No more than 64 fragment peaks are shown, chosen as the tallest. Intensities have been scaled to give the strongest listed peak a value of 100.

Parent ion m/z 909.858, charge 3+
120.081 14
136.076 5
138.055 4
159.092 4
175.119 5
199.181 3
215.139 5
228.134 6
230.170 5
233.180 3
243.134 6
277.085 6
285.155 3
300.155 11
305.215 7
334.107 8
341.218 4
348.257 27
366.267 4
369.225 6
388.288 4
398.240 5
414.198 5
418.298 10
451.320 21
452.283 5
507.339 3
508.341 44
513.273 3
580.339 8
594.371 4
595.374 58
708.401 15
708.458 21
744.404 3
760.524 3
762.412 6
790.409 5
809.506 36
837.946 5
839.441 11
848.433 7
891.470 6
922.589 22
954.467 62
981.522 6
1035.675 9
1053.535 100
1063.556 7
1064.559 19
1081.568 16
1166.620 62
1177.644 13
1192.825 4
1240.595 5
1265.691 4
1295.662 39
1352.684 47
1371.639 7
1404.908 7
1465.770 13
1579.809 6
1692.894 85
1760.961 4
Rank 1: (tmtpro)-FQQMDVLEGLNLLITISGK(tmtpro)
Chance of being right: 99%
Modifications: a TMTpro tag on the N-terminus and a TMTpro tag on K19 | Chemical formula: C111[13C]14H209N25[15N]4O35S | Matched intensity: 76% | Bond coverage: 18 of 18 | Precursor neutral mass: 2726.552 Da
Interpreted peaks:
120.081 14 F immonium
136.076 5 n/a
138.055 4 n/a
159.092 4 n/a
175.119 5 n/a
199.181 3 n/a
215.139 5 int IT
228.134 6 int LN
230.170 5 n/a
233.180 3 n/a
243.134 6 int LE
277.085 6 n/a
285.155 3 int GLN
300.155 11 int LEG
305.215 7 tag ion
334.107 8 n/a
341.218 4 int LNL
348.257 27 n/a
366.267 4 n/a
369.225 6 n/a
388.288 4 n/a
398.240 5 int GLNL
414.198 5 int EGLN
418.298 10 n/a
451.320 21 y1
452.283 5 b1
507.339 3 n/a
508.341 44 y2
513.273 3 n/a
580.339 8 b2
594.371 4 n/a
595.374 58 y3
708.401 15 b3
708.458 21 y4
744.404 3 n/a
760.524 3 n/a
762.412 6 n/a
790.409 5 n/a
809.506 36 y5
837.946 5 n/a
839.441 11 b4
848.433 7 n/a
891.470 6 n/a
922.589 22 y6
954.467 62 b5
981.522 6 n/a
1035.675 9 y7
1053.535 100 b6
1063.556 7 n/a
1064.559 19 n/a
1081.568 16 n/a
1166.620 62 b7
1177.644 13 n/a
1192.825 4 n/a
1240.595 5 n/a
1265.691 4 n/a
1295.662 39 b8
1352.684 47 b9
1371.639 7 n/a
1404.908 7 n/a
1465.770 13 b10
1579.809 6 b11
1692.894 85 b12
1760.961 4 n/a

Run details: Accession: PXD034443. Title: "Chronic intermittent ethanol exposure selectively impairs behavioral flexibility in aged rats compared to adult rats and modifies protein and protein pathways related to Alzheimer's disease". Taxon: Rattus norvegicus. Sample details: material: hippocampus; time: aged (70 weeks old at start); tmt mix: ethanol gavage and water gavage rats; fraction: 23. The peptides result from digestion with trypsin. Acquisition was done on Q Exactive HF.